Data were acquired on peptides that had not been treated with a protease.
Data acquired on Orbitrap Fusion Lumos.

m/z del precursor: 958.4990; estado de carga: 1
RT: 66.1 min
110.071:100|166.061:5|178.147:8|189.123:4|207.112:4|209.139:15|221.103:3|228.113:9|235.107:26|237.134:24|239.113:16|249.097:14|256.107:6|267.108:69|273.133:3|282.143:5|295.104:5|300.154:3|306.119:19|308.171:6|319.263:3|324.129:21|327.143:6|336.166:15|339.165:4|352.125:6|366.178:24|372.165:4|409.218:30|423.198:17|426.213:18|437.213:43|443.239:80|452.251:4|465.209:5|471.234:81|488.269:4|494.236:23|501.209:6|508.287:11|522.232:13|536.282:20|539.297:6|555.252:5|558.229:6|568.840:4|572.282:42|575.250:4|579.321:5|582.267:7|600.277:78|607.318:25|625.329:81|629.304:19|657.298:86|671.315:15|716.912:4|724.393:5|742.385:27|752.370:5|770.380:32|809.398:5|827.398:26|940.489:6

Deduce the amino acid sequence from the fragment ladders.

The neutral mass of the precursor (m/z 958.4990, 1+) is 957.492 Da.

Reading the y ions from the C-terminus, with water plus a proton (19.018) as the start:
y2 189.123: +170.105 = perhaps A + V, or G + L/I (order unknown)
y ion 488.269: +299.146 = perhaps L/I + W (order unknown)
y ion 625.329: +137.060 = H
y ion 724.393: +99.064 = V
The whole peptide (MH+) lies 234.11 above the last y ion, matching perhaps A + Y, or F + S, or H + P (order unknown)

b ladder (N-terminus first), start = proton (1.007):
b2 235.107: +234.100 = perhaps A + Y, or F + S, or H + P (order unknown)
b4 471.234: +236.127 = perhaps H + V (order unknown)
b5 600.277: +129.043 = E
b6 657.298: +57.021 = G
b7 770.380: +113.082 = L/I
b8 827.398: +57.018 = G
Gap from the last b ion to MH+ - H2O: 113.09 = L/I

These steps get as far as [gap 234.100]VHEGLGL, leaving the gaps open. Mass does not tell L from I, so L stands for either.

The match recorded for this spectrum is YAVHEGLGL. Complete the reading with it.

YA weighs 234.100, for the gap of 234.100.
Peptide mass: 957.492 Da (calculated).

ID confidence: 0.99
Annotated peaks: 110.071 is immonium H, 189.123 is y2, 207.112 is a2, 209.139 is internal VH-CO, 235.107 is b2, 237.134 is internal VH, 239.113 is internal HE-CO, 249.097 is internal HE-H2O, 267.108 is internal HE, 282.143 is internal EGL-H2O, 300.154 is internal EGL, 306.119 is internal HEG-H2O, 308.171 is internal AVH, 324.129 is internal HEG, 366.178 is internal VHE, 423.198 is internal VHEG, 437.213 is internal AVHE, 443.239 is a4, 471.234 is b4, 488.269 is y5, 572.282 is a5, 582.267 is b5-H2O, 600.277 is b5, 607.318 is y6-H2O, 625.329 is y6, 629.304 is a6, 657.298 is b6, 724.393 is y7, 742.385 is a7, 752.370 is b7-H2O, 770.380 is b7, 809.398 is b8-H2O, 827.398 is b8, 940.489 is prec-H2O